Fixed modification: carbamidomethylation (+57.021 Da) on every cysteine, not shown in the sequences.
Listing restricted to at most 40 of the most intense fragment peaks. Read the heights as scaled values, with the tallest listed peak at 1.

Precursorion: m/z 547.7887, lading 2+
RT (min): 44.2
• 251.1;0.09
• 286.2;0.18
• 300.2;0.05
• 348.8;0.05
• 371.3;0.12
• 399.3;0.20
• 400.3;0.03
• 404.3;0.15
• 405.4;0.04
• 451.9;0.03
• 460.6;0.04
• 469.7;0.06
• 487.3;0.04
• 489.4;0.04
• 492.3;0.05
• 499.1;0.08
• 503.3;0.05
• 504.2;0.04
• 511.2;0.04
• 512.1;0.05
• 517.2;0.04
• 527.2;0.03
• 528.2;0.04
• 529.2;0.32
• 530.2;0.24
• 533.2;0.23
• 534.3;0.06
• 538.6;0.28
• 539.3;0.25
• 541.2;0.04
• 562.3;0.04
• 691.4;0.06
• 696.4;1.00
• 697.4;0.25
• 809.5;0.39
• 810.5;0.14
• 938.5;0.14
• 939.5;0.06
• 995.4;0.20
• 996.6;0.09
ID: VGEIYEGTVK, secure
Modified residues: none | Calculated mass: 1093.5655 Da | Error: -2.5 ppm | Explained intensity: 69% | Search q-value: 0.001 | Measured neutral mass: 1093.563 Da | Order taken from the database: G7-K10
Fragment annotation:
| m/z | ion |
|---|---|
| 404.3 | y4 |
| 533.2 | y5 |
| 696.4 | y6 |
| 348.8 | y6²⁺ |
| 809.5 | y7 |
| 938.5 | y8 |
| 469.7 | y8²⁺ |
| 995.4 | y9 |
| 286.2 | b3 |
| 399.3 | b4 |
| 562.3 | b5 |
| 691.4 | b6 |
| 371.3 | a4 |
| 538.6 | precursor-H2O²⁺ |
| 400.3 | b4 isotope |
| 697.4 | y6 isotope |
| 810.5 | y7 isotope |
| 939.5 | y8 isotope |
| 996.6 | y9 isotope |

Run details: Species sampled: Borreliella burgdorferi. The sample: run type: fraction series; strain: B31-5A4; material: cell lysate; medium: BSK-II medium; extract: glycerol gradient 10-40% fraction; fraction: fraction 5. Digestion of the proteins employed trypsin. Spectra from LTQ Orbitrap Velos, fragmentation method CID. Low-resolution MS/MS; allow 0.5 m/z on fragment masses.